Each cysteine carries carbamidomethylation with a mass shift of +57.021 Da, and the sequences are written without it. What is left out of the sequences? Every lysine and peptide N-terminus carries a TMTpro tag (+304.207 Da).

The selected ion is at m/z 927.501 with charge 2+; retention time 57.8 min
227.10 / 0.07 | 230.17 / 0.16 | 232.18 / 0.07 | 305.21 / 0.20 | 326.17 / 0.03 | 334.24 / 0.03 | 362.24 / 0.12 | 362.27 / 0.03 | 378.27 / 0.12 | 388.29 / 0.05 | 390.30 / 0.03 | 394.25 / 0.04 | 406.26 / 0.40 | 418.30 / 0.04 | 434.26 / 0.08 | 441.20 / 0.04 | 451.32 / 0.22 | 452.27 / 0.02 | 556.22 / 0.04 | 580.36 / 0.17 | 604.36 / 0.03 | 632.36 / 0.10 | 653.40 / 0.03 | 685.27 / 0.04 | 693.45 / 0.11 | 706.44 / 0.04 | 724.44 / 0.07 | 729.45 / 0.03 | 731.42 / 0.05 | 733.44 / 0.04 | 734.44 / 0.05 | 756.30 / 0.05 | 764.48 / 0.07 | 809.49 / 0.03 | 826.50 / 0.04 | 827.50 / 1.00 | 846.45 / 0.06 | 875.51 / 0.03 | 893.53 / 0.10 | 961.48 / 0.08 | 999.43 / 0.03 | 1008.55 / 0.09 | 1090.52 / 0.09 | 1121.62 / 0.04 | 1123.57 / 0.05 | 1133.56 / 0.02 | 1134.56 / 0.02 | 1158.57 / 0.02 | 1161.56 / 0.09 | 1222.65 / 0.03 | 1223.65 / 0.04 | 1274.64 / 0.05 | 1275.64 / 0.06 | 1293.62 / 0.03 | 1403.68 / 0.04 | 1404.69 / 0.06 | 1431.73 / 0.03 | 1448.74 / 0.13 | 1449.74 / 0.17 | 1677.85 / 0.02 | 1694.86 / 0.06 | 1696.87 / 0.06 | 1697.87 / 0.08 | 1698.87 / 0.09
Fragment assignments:
451.32  y1+ +K
580.36  y2+ +E
693.45  y3+ +L
764.48  y4+ +A
893.53  y5+ +E
1008.55  y6+ +D
1123.57  y7+ +D
1222.65  y8+ +V
1448.74  y10+ +PE
406.26  b1+ +T
632.36  b3+ +PE
731.42  b4+ +V
846.45  b5+ +D
961.48  b6+ +D
1090.52  b7+ +E
1161.56  b8+ +A
1274.64  b9+ +L
1403.68  b10+ +E
875.51  y5-H2O+
378.27  a1+
604.36  a3+
1133.56  a8+
326.17  int PEV
441.20  int PEVD
556.22  int PEVDD
685.27  int PEVDDE
305.21  tag ion
1134.56  a8+ M+1
1223.65  y8+ M+1
1275.64  b9+ M+1
1404.69  b10+ M+1
1449.74  y10+ M+1
Peptide call: TPEVDDEALEK
Conf.: 99%
Molecular formula: C68[13C]14H134N14[15N]4O29
Calculated mass: 1852.9915 Da
Matched intensity: 52%
Source protein: Beta-lactoglobulin (LGB, P02754)
Position in protein: 141-151
Organism: Bos taurus
Precursor neutral mass: 1852.987 Da

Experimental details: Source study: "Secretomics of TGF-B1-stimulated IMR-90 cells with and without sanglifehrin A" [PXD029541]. Material from Homo sapiens was analysed. Experimental condition: strain: IMR-90; material: lung fibroblast culture supernatant (secretome); method: TMT multiplexed, Orbitrap Fusion Lumos; extract: tryptic peptides. Peptides were generated by digestion with trypsin.